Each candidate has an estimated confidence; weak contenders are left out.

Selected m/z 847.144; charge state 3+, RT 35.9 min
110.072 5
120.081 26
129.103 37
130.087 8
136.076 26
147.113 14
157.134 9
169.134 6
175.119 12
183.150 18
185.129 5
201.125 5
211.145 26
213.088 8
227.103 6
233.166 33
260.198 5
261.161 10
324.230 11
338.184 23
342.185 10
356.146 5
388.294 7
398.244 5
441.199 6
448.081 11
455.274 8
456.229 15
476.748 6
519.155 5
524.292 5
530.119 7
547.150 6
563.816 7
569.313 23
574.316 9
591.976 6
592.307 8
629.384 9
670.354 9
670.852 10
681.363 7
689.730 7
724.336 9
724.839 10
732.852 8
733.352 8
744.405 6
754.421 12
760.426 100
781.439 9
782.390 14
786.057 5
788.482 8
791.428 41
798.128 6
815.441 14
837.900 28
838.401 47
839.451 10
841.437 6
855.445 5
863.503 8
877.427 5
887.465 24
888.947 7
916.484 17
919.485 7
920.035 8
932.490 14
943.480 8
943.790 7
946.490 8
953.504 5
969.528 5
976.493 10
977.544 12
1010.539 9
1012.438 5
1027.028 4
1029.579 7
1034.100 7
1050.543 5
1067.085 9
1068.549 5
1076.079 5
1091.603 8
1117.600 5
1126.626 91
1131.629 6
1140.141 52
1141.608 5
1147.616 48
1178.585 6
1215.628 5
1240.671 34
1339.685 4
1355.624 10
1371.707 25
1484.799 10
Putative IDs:
1) FLPDIDLEKEEIPREVLDKIK (confidence 99%)
Molecular formula: C116H191N27O36
Monoisotopic mass: 2538.3945 Da
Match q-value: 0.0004
Source protein: CDC48 cell division cycle protein family member (MMP0176, Q6M0U2)
Protein positions: 456-476
Measured neutral mass: 2538.410 Da
Residues the ladder does not order: F1-L2, K9-D18
Peak identities: 120.08 immonium F; 129.10 y1-H2O; 130.09 y1-NH3; 147.11 y1; 233.17 a2; 260.20 y2; 261.16 b2; 388.29 y3; 592.31 b10-NH3++; 760.43 y19+++; 839.45 b14-H2O++; 863.50 y14++; 920.04 y15++; 943.48 b8; 953.50 b16-H2O++; 977.54 y16++; 1010.54 b17-NH3++; 1034.10 y17++; 1091.60 y18++; 1131.63 y19-NH3++; 1140.14 y19++

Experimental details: The study covers Nitratidesulfovibrio vulgaris str. Hildenborough and Methanococcus maripaludis S2. Recorded for this sample: material: whole cells; medium: CCMA medium, anaerobic, 37 °C; time: stationary phase. Proteolysis was carried out with trypsin. These are HCD spectra acquired on Orbitrap Exploris 480.